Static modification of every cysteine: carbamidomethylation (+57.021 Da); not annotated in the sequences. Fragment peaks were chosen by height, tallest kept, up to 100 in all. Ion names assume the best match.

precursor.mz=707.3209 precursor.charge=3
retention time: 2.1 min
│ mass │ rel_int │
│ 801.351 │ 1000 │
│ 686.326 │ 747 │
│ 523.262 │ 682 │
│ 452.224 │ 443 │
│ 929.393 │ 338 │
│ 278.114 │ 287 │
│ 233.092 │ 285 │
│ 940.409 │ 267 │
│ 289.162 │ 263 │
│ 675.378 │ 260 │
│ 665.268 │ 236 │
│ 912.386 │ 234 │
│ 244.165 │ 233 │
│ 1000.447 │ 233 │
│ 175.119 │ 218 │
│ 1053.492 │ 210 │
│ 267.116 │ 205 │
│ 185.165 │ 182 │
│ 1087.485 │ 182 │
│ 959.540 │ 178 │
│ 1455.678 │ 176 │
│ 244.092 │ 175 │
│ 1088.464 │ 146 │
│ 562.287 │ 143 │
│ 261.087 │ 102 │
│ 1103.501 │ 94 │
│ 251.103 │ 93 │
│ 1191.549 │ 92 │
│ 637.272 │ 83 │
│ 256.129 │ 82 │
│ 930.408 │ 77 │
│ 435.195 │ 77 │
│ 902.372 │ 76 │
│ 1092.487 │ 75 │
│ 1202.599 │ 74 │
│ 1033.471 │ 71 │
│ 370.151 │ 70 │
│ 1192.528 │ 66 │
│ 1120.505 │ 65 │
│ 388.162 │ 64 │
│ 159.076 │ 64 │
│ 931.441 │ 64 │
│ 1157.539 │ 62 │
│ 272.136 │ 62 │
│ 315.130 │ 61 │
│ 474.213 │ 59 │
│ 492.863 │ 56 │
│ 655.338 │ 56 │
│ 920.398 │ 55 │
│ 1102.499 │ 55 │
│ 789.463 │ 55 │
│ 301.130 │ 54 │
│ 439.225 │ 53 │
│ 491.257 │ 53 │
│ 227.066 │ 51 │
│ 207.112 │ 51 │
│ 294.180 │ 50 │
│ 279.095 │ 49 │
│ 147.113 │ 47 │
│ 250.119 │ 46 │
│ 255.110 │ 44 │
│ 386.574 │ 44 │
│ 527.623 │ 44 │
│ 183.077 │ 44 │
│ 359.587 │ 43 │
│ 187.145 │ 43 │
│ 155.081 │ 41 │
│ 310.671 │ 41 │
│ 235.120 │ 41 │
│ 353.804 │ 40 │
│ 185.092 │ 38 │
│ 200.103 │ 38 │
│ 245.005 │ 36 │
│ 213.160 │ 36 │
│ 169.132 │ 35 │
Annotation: 175.119 is y1+; 289.162 is y2+; 452.224 is y3+; 523.262 is y4+; 686.326 is y5+; 801.351 is y6+; 1000.447 is y8+; 1087.485 is y9+; 1455.678 is y13+; 278.114 is b2+; 665.268 is b5+; 920.398 is b8+; 1033.471 is b9+; 1120.505 is b10+; 1191.549 is b11+; 272.136 is y2-NH3+; 435.195 is y3-NH3+; 912.386 is y7-NH3+; 261.087 is b2-NH3+; 902.372 is b8-H2O+; 1102.499 is b10-H2O+; 250.119 is a2+; 637.272 is a5+; 155.081 is internal-PG; 159.076 is internal-GT; 200.103 is internal-AQ; 233.092 is internal-SY-H2O; 235.120 is internal-HP; 244.092 is internal-QD; 251.103 is internal-SY; 256.129 is internal-PGT; 279.095 is internal-DY; 301.130 is internal-YH; 315.130 is internal-AQD; 370.151 is internal-SYH-H2O; 388.162 is internal-SYH
Proposed sequence: YNSYHPGTLSAQDYAYNR
Confidence: firm, 99%
Also possible: none found
Bonds covered: 12 of 17 | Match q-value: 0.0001 | Stretches of unproven order: Y1-N2, S3-H5, P6-T8

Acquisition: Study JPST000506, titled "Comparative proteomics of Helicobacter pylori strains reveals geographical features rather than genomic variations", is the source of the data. Sample conditions: organism: Helicobacter pylori. Proteins were cut into peptides with trypsin.